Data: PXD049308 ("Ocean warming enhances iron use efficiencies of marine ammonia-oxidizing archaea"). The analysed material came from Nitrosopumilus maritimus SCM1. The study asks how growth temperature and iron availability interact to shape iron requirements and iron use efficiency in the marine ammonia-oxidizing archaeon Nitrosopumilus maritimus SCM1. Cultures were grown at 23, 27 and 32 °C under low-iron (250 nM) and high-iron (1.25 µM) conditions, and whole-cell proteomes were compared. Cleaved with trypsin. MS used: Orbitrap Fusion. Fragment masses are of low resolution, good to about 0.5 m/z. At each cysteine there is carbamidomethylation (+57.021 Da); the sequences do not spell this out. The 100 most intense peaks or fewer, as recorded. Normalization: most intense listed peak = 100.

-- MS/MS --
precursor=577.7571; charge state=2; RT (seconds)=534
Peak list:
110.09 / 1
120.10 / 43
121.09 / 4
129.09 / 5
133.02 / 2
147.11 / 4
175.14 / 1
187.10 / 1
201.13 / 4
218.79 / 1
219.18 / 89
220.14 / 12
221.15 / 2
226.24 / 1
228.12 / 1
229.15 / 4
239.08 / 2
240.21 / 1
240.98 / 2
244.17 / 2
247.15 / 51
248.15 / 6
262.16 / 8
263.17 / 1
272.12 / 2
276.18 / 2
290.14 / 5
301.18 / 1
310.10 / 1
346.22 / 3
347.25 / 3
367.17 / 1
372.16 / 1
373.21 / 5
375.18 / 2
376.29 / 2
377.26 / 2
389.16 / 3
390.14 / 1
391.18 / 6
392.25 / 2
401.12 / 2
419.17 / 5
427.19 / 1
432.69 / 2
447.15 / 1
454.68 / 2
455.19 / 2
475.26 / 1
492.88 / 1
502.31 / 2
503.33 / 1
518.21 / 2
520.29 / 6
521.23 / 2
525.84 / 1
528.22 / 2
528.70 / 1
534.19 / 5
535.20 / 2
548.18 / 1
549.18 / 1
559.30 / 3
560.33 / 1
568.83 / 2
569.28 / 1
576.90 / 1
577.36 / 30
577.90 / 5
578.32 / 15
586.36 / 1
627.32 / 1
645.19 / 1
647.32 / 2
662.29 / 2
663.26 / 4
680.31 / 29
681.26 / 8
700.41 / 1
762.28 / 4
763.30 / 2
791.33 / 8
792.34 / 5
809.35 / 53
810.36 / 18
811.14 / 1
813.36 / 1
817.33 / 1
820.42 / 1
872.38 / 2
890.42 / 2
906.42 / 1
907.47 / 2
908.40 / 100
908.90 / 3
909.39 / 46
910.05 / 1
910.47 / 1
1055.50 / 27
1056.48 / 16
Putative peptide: VFVECEEDK
Chance of being right: 99%
Calculated monoisotopic mass: 1153.4961 Da
Precursor mass error: +3.0 ppm
Matched intensity: 67%
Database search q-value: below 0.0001
Source protein: Uncharacterized protein (Nmar_1483, A9A4S5)
Location: 66-74
Species: Nitrosopumilus maritimus
Residues the ladder does not order: none
Ions assigned:
120.10 imm F
129.09 y1-H2O
147.11 y1
219.18 a2
229.15 b2-H2O
244.17 y2-H2O
247.15 b2
262.16 y2
346.22 b3
373.21 y3-H2O
391.18 y3
392.25 y3 13C
454.68 y7²⁺
520.29 y4
521.23 y4 13C
528.22 y8²⁺
663.26 y5-NH3
680.31 y5
681.26 y5 13C
791.33 y6-H2O
809.35 y6
810.36 y6 13C
908.40 y7
1055.50 y8
1056.48 y8 13C